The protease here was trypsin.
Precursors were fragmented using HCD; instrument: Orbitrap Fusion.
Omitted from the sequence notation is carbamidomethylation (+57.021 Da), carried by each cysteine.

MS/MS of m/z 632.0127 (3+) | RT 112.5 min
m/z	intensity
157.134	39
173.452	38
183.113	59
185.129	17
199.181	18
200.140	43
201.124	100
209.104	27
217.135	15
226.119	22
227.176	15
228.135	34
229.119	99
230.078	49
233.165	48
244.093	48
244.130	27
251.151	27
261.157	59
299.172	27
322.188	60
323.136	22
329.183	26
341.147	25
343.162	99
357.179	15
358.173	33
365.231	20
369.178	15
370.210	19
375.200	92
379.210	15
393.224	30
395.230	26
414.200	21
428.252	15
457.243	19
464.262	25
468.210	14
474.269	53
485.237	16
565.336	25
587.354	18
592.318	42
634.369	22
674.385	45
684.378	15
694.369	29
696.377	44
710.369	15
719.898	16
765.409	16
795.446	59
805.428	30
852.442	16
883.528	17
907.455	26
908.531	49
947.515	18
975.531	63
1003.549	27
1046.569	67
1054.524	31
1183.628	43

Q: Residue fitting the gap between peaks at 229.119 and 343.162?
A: With a residue mass of 114.043, asparagine (N) matches the gap of 114.043.

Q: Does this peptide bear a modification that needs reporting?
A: No, nothing to report.

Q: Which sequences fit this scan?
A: LDNLAALHAGLMSLVNNK
Assignment confidence: 99%
Close rivals: n/a

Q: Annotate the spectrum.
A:
| m/z | ion |
|---|---|
| 201.124 | a2+ |
| 343.162 | b3+ |
| 229.119 | b2+ |
| 375.200 | y3+ |
| 1046.569 | y10+ |
| 975.531 | y9+ |
| 322.188 | internal ALH |
| 261.157 | y2+ |
| 474.269 | y4+ |
| 230.078 | internal DN |
| 674.385 | y6+ |
| 200.140 | internal NL-CO |
| 1183.628 | y11+ |
| 592.318 | y11++ |
| 157.134 | internal LA-CO |
| 228.135 | internal NL |
| 358.173 | y3-NH3+ |
| 393.224 | internal AALH |
| 805.428 | y7+ |
| 299.172 | internal NLA |
| 251.151 | internal LH |
| 209.104 | internal HA |
| 244.130 | y2-NH3+ |
| 329.183 | y6-NH3++ |
| 414.200 | internal DNLA |
| 457.243 | y4-NH3+ |
| 370.210 | internal NLAA |
| 947.515 | precursor++ |
| 587.354 | y5+ |
| 185.129 | internal LA |
| 719.898 | y14++ |
| 379.210 | internal LHAG |
| 684.378 | y13++ |

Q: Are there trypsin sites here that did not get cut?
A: No, none.

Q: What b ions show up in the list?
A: b2 and b3.